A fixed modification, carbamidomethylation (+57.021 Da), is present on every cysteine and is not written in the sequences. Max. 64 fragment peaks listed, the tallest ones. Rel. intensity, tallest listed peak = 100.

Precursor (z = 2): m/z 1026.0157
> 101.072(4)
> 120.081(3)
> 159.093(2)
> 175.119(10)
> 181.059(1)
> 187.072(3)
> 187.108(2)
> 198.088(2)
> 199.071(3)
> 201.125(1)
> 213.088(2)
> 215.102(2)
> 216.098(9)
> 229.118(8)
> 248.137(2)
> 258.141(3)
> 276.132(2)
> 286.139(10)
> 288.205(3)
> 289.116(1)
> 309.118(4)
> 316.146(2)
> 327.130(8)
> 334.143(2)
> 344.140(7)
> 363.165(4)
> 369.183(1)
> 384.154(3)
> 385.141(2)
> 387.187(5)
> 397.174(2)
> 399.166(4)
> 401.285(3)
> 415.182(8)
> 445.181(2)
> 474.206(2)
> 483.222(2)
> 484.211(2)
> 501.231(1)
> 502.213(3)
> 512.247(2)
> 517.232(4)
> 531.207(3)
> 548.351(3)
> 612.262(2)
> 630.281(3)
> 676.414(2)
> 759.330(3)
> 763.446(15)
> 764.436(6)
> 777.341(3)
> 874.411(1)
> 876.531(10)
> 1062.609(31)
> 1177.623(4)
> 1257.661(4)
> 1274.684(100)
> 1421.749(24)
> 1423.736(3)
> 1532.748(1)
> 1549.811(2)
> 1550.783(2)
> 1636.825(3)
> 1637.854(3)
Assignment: ADVESQFPDWISQFLLR
Reliability: 99%
Modified residues: none
Formula: C95H139N23O28
Mass error: +0.4 ppm
Cleavages seen: 15 of 16
Residues whose order the peaks leave open: A1-D2
Annotation: 175.119 is y1 +R | 288.205 is y2 +L | 401.285 is y3 +L | 548.351 is y4 +F | 676.414 is y5 +Q | 763.446 is y6 +S | 876.531 is y7 +I | 1062.609 is y8 +W | 1177.623 is y9 +D | 1274.684 is y10 +P | 1421.749 is y11 +F | 1549.811 is y12 +Q | 1636.825 is y13 +S | 187.072 is b2 +AD | 286.139 is b3 +V | 415.182 is b4 +E | 502.213 is b5 +S | 630.281 is b6 +Q | 777.341 is b7 +F | 1257.661 is y10-NH3 | 397.174 is b4-H2O | 484.211 is b5-H2O | 612.262 is b6-H2O | 759.330 is b7-H2O | 258.141 is a3 | 387.187 is a4 | 187.108 is int DV-CO | 198.088 is int SQ-H2O | 201.125 is int IS | 213.088 is int PD | 215.102 is int DV | 216.098 is int SQ | 229.118 is int VE | 248.137 is int QF-CO | 276.132 is int QF | 363.165 is int SQF | 399.166 is int PDW | 512.247 is int PDWI | 101.072 is imm(Q) | 120.081 is imm(F) | 159.093 is imm(W)

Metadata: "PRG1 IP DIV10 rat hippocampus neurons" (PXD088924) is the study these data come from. This one is from Rattus norvegicus. Experimental condition: material: primary hippocampal neurons, immunoprecipitate; time: 10 days in vitro. Enzyme used for proteolysis: trypsin. MS/MS acquired on Q Exactive HF-X. Multiply charged fragments may be listed at their singly charged m/z, since the data were charge-deconvoluted.